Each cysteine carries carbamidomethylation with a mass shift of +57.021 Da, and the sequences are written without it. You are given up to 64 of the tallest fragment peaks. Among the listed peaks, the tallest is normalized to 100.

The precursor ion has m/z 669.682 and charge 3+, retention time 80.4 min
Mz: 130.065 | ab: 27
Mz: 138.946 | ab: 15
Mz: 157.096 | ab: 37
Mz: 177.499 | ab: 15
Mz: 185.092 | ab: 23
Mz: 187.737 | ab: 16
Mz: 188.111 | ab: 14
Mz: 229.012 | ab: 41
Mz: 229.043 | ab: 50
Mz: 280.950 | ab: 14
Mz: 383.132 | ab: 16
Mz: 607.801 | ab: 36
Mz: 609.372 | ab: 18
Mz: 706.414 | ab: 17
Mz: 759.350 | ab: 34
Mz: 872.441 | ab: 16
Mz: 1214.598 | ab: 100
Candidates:
1. SPPLEGLVPSSALCISHSR [about even, 60%]
Observed mass: 2006.024 Da
What each peak is:
ion	m/z
y11+	1214.60
a2+	157.10
y11++	607.80
y6+	759.35
b2+	185.09
y7+	872.44

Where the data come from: Derived from Homo sapiens. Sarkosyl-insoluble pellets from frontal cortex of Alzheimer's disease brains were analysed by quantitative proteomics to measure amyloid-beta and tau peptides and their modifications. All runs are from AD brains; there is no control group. The proteins were cleaved with trypsin. Mass spectrometer Orbitrap Eclipse, fragmentation HCD.